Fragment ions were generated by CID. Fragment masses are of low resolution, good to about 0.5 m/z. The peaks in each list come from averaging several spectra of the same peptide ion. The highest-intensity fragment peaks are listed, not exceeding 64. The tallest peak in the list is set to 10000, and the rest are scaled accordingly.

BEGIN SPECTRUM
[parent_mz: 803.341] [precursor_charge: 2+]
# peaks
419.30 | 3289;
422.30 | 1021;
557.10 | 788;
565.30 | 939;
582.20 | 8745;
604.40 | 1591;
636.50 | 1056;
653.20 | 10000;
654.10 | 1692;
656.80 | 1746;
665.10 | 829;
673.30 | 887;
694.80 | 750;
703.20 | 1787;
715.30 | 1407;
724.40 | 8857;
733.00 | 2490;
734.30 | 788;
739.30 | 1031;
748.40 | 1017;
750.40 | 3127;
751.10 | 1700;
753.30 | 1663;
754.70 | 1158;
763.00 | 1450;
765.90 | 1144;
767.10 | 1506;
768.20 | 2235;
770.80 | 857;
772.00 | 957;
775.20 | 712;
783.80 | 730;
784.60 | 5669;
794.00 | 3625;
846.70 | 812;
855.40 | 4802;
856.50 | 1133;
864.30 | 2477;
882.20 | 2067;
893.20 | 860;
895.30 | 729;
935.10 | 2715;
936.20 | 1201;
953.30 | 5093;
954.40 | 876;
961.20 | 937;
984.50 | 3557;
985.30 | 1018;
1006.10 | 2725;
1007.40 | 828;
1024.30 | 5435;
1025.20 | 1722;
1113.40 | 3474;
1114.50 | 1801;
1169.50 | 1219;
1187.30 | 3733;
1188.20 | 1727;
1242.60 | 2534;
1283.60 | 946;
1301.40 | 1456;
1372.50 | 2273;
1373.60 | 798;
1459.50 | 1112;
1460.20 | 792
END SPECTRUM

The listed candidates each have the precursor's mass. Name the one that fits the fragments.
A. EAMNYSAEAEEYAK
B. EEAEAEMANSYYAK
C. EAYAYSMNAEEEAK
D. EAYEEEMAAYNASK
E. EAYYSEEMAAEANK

Answer: D

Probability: 99%
Explained peaks: y4 at 419.30 | y10++ at 557.10 | y5-NH3 at 565.30 | y5 at 582.20 | y6 at 653.20 | y6 iso1 at 654.10 | y12++ at 703.20 | y7 at 724.40 | b6-NH3 at 734.30 | b6 at 751.10 | prec-H2O++ at 794.00 | y8 at 855.40 | y8 iso1 at 856.50 | b7-H2O at 864.30 | b7 at 882.20 | b8 at 953.30 | b8 iso1 at 954.40 | y9 at 984.50 | b9 at 1024.30 | b9 iso1 at 1025.20 | y10 at 1113.40 | y10 iso1 at 1114.50 | b10-H2O at 1169.50 | b10 at 1187.30 | b10 iso1 at 1188.20 | y11 at 1242.60 | b11 at 1301.40 | b12 at 1372.50 | b12 iso1 at 1373.60 | b13 at 1459.50